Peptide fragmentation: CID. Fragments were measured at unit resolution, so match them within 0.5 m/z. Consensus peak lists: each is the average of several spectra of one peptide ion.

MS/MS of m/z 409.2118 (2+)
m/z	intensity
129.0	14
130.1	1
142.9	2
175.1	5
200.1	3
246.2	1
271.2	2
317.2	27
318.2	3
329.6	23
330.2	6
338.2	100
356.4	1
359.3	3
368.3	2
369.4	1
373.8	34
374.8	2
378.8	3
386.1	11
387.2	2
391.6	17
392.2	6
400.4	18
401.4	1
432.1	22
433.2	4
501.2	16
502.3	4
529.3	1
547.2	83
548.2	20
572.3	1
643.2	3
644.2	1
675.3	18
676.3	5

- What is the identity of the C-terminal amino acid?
  R (arginine).

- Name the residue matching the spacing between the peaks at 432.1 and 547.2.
  Observed 115.1, residue mass 115.0, matched to aspartate (D).

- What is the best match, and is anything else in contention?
  AAKDDAAR
Probability correct: 99%
Alternative assignments: n/a

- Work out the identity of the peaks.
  [(175.1, "y1 +R"), (317.2, "y3 +AA"), (432.1, "y4 +D"), (547.2, "y5 +D"), (675.3, "y6 +K"), (338.2, "y6(2+)"), (373.8, "y7(2+) +A"), (271.2, "b3 +AAK"), (386.1, "b4 +D"), (501.2, "b5 +D"), (643.2, "b7 +AA"), (368.3, "b4-18"), (400.4, "prec-18(2+)"), (387.2, "b4 iso1"), (433.2, "y4 iso1"), (502.3, "b5 iso1"), (548.2, "y5 iso1"), (644.2, "b7 iso1"), (676.3, "y6 iso1")]